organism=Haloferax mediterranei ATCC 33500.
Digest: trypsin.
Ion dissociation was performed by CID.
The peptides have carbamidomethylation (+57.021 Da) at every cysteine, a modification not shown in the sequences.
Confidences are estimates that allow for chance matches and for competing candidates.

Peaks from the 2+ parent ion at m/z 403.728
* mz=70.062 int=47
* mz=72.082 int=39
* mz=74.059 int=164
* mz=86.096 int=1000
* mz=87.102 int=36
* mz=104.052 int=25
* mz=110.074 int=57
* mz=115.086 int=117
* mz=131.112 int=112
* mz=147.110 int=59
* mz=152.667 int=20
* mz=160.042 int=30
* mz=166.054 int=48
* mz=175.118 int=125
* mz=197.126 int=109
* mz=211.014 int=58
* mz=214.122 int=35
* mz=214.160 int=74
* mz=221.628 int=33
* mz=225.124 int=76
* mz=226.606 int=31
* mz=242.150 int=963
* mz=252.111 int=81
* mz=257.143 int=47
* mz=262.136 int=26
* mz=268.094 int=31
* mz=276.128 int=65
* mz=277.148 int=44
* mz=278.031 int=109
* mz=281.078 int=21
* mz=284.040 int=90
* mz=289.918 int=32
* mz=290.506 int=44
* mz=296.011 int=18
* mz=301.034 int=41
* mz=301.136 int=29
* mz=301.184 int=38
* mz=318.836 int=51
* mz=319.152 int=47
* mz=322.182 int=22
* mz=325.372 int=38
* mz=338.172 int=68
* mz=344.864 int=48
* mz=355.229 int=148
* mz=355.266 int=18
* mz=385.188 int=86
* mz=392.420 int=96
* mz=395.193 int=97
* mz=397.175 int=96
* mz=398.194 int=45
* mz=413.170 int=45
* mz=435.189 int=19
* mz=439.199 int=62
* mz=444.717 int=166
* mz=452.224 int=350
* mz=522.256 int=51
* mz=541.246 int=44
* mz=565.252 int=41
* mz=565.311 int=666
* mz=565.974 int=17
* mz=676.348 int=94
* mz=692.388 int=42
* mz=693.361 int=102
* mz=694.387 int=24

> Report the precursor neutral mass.
805.441 Da [(m/z − 1.00728) × 2].

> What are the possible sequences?
* IQIGGYR - 0.95

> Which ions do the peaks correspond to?
86.096 Imm-L/I; 242.150 b2; 565.311 y5; 452.224 y4; 355.229 b3; 175.118 y1; 693.361 y6; 676.348 y6-NH3; 225.124 b2-NH3

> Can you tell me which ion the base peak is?
The peak at m/z 86.096 is the ion Imm-L/I, which here means the immonium ion of leucine or isoleucine.